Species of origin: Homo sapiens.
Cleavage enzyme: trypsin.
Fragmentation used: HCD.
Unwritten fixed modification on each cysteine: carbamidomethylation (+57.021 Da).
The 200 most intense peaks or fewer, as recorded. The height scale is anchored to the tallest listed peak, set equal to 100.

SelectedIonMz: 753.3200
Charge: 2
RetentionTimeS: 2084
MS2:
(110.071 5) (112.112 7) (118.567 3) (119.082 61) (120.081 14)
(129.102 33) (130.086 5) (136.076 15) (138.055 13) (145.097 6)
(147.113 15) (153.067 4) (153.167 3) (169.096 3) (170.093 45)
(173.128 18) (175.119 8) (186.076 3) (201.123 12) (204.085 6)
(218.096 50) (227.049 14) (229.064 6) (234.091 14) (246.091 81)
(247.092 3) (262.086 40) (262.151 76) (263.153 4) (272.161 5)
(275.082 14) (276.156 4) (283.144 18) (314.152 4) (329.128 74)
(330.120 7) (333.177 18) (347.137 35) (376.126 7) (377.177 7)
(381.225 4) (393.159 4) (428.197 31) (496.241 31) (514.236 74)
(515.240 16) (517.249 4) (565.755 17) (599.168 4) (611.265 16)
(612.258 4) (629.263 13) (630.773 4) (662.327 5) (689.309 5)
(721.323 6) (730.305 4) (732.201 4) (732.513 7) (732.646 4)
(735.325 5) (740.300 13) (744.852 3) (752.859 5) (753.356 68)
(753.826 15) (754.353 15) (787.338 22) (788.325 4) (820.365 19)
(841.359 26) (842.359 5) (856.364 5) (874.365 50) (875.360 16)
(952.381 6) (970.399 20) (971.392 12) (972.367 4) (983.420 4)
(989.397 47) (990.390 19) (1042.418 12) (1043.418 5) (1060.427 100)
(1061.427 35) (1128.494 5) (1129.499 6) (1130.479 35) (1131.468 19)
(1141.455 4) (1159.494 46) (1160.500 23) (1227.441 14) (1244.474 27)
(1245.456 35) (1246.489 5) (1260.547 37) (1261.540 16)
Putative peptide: NMTVADSGTN[Deamidated]HDSR (very strong, 99%)
Modifications: deamidation on N10
Mass error: +2.8 ppm
Backbone bonds with an ion: 12 of 13
Taxon: Homo sapiens
Precursor neutral mass: 1504.625 Da
Residues the ladder does not order: N1-M2
Peak assignments:
110.071 H immonium
173.128 int(TV-CO)
175.119 y1
201.123 int(TV)
218.096 a2
229.064 b2-NH3
246.091 b2
247.092 b2 M+1
262.151 y2
263.153 y2 M+1
272.161 int(TVA)
329.128 b3-H2O
347.137 b3
377.177 y3
428.197 b4-H2O
514.236 y4
515.240 y4 M+1
517.249 b5
629.263 y5
630.773 y12^2+
730.305 y6
787.338 y7
856.364 y8-H2O
874.365 y8
972.367 y9-NH3
989.397 y9
1042.418 y10-H2O
1043.418 y10-H2O M+1
1060.427 y10
1061.427 y10 M+1
1159.494 y11
1160.500 y11 M+1
1244.474 b12
1260.547 y12
1261.540 y12 M+1